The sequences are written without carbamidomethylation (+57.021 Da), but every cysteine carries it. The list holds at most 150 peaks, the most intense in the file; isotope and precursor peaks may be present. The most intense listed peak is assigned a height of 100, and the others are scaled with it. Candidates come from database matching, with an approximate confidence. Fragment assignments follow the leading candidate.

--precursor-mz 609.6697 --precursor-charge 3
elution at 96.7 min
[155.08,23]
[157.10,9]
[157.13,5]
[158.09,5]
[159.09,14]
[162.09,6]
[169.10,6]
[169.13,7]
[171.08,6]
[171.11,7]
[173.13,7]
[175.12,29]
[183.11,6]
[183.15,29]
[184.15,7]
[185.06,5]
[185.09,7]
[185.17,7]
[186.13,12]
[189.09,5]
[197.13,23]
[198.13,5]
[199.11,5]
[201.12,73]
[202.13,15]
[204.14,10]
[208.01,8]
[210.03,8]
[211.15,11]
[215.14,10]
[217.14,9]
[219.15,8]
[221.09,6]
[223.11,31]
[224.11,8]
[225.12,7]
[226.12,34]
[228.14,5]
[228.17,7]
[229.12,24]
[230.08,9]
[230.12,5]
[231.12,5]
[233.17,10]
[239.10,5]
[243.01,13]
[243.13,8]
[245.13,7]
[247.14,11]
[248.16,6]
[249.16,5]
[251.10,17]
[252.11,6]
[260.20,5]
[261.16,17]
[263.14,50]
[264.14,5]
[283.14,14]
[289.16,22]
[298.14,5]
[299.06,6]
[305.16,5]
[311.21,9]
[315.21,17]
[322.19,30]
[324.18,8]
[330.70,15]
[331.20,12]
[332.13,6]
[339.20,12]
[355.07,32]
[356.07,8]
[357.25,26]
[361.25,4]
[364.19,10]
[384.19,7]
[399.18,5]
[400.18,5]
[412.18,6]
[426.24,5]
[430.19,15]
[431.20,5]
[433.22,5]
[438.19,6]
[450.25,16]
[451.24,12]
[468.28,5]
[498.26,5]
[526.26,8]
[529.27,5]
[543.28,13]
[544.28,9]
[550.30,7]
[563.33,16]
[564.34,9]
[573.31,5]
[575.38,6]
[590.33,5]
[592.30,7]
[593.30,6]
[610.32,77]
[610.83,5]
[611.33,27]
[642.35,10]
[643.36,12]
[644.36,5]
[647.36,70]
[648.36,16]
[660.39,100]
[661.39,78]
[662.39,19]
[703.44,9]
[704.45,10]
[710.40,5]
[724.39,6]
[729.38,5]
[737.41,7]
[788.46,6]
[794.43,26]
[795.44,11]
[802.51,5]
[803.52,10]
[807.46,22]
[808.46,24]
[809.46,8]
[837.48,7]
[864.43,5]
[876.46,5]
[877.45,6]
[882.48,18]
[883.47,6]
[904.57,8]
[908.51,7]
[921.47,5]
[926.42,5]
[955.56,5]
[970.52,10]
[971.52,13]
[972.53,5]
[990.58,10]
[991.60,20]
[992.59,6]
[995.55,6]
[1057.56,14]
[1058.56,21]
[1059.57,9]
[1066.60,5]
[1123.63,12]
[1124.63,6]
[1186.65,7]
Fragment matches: y1 = 175.12, y2 = 322.19, y3 = 450.25, y4 = 563.33, y5 = 660.39, y5²⁺ = 330.70, y6 = 807.46, y7 = 970.52, y8 = 1057.56, b4 = 430.19, b5 = 543.28, b6 = 642.35, y1-NH3 = 158.09, y2-NH3 = 305.16, y3-NH3 = 433.22, y5-NH3 = 643.36, b3-H2O = 283.14, b4-H2O = 412.18, b5-NH3 = 526.26, b5-H2O²⁺ = 263.14, int. VKS = 315.21, int. PIQ = 339.20, y5²⁺ M+1 = 331.20, b4 M+1 = 431.20, b5 M+1 = 544.28, y4 M+1 = 564.34, y5-NH3 M+1 = 644.36, y5 M+1 = 661.39, y5 M+2 = 662.39
Leading candidate: DGKEIVKSYFPIQFR (confidence 99%)
Modifications: none | Elemental formula: C86H131N21O23 | Precursor error: +8.0 ppm | Share of listed intensity explained: 29% | Bonds covered: 11 of 14 | Order not fixed by the main ion series: D1-E4
Likely also present: DLSTVQTLLTK (2+, m/z 609.85): b2 = 229.12, y2 = 248.16, y3 = 361.25, y5 = 575.38, y6 = 703.44, y7 = 802.51

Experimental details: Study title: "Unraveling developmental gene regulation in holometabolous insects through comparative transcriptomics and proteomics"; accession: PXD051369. Sample from Bombyx mori. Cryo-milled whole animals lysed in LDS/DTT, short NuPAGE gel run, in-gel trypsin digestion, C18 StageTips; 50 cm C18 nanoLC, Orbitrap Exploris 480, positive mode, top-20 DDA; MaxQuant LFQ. Digestion: trypsin. Instrument = Orbitrap Exploris 480; fragmentation = HCD.